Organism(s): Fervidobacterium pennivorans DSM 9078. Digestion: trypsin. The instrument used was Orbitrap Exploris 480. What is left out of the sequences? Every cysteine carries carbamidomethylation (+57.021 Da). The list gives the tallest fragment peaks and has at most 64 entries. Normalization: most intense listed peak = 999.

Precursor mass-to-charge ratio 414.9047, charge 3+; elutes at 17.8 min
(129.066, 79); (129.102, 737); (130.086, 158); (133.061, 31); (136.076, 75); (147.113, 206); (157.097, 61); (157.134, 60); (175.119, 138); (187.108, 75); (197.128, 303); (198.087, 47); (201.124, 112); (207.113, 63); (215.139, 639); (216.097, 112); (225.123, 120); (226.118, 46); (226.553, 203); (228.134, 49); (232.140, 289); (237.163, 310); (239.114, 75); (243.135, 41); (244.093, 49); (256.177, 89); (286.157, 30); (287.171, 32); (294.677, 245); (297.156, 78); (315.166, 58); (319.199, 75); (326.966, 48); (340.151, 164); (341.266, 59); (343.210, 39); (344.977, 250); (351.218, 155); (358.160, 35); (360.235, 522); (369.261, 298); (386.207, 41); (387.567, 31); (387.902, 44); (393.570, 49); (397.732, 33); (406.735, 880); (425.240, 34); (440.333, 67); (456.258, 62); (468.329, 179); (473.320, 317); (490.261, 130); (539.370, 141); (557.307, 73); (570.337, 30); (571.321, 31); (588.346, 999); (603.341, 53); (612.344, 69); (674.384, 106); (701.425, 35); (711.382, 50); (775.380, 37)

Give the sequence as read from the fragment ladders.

For the precursor at m/z 414.9047 in charge state 3+, the neutral mass is 1241.692 Da.

y series read C-terminus first; origin at water plus a proton (19.018):
y1 147.113: +128.095 = K
y3 319.199: +172.086 = a gap consistent with A + T
y4 456.258: +137.059 = H
y5 557.307: +101.049 = T
y7 775.380: +218.073 = a gap consistent with A + M(+15.99), or M + S
Between the last y ion and the whole peptide (MH+): 467.32 = a gap, left open

In the b series, reading runs from the N-terminus and begins at a proton (1.007):
b2 256.177: +255.170 = a gap consistent with R + V
b3 369.261: +113.084 = L/I
b4 468.329: +99.068 = V
b5 539.370: +71.041 = A

Across the two ladders, b 539.370 to the complement of y 557.307: 147.03 = M(+15.99)

Reading, N- to C-terminus: [255.170 Da]LVAM[+15.9949]TH[172.086 Da]K (unresolved stretches are given as masses). L is written for L/I.

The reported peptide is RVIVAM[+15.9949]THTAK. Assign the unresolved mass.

255.170 Da is RV, whose residues add up to 255.170.
172.086 Da is TA, whose residues add up to 172.085.
Calculated mass 1241.691 Da; observed 1241.692 Da.

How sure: confident, 99%
Fragment ions: 129.102: y1-18, 130.086: y1-17, 147.113: y1, 201.124: y2-17, 256.177: b2, 319.199: y3, 341.266: a3, 369.261: b3, 393.570: precursor-64^3+, 440.333: a4, 456.258: y4, 468.329: b4, 539.370: b5, 557.307: y5, 711.382: y7-64, 775.380: y7